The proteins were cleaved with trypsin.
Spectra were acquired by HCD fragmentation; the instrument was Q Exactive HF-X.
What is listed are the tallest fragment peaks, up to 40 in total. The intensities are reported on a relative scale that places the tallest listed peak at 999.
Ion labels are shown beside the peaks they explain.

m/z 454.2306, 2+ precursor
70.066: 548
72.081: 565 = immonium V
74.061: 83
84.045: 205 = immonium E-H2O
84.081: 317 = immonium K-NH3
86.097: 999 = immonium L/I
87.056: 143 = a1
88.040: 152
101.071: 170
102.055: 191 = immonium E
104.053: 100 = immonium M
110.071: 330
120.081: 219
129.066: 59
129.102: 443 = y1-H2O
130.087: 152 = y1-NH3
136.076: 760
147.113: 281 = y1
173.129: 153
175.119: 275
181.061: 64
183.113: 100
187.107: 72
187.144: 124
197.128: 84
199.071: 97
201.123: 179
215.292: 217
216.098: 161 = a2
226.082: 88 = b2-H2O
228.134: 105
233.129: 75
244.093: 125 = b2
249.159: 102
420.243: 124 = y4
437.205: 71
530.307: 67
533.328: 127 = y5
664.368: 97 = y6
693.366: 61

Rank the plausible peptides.
NEMLSSVK
Conf.: very strong